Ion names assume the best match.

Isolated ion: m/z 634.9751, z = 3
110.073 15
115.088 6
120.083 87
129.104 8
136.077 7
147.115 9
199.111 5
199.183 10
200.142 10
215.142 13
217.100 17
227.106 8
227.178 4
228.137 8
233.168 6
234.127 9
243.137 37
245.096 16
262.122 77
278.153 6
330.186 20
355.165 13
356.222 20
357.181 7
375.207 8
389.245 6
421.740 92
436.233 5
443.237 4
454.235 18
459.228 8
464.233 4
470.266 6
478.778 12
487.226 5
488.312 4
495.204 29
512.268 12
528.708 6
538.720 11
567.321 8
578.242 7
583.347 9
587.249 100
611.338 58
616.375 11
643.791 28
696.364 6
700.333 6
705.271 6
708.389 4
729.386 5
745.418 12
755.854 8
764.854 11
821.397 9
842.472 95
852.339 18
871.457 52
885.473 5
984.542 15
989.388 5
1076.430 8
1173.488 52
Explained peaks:
H immonium: 110.073
F immonium: 120.083
II-CO internal: 199.183
NI-CO internal: 200.142
IE-CO internal: 215.142
II internal: 227.178
NI internal: 228.137
a2: 234.127
IE internal: 243.137
b2-NH3: 245.096
b2: 262.122
IEI internal: 356.222
NIE internal: 357.181
b3: 375.207
NIEI internal: 470.266
b4-NH3: 487.226
y8 2+: 495.204
y9 2+: 538.720
y10-H2O 2+: 578.242
y10 2+: 587.249
y11 2+: 643.791
y12 2+: 700.333
y6: 705.271
y13-H2O 2+: 755.854
y13 2+: 764.854
y14 2+: 821.397
y7: 852.339
y9: 1076.430
y10: 1173.488
Call: FNIEIIPSHFN(-nh3)GEC(cam)SR
Chance of being right: 0.70
Precursor neutral mass: 1901.903 Da

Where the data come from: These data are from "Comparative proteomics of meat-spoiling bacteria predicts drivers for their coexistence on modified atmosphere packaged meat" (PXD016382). Proteins were proteolysed with trypsin. These are HCD spectra acquired on Q Exactive HF-X.